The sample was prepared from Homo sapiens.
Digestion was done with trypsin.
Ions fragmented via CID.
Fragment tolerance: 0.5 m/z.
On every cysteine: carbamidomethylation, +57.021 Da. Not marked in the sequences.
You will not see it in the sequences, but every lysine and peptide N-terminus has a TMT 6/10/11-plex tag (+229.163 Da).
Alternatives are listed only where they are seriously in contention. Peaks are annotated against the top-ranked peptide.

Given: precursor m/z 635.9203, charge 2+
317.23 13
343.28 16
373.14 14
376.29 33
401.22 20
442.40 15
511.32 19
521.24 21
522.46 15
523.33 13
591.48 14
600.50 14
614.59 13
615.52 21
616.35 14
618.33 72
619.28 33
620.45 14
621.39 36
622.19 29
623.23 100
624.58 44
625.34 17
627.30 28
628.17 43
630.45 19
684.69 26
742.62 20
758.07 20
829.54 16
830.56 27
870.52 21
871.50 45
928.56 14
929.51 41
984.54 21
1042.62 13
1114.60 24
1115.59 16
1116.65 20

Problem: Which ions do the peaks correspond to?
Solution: 343.28 [b1], 401.22 [y3], 442.40 [b2], 511.32 [b3-H2O], 628.17 [b4], 742.62 [y6], 829.54 [y7], 870.52 [b6], 928.56 [y8]

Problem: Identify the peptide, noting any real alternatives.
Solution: LVSVLELLR (near certain, 98%)

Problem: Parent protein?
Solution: Solute carrier family 2, facilitated glucose transporter member 9 (SLC2A9, Q9NRM0), residues 301 to 309.

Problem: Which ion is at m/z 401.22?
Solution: m/z 401.22 is y3: the last 3 residues (LLR), charge 1+.

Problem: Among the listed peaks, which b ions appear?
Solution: b1, b2, b4 and b6.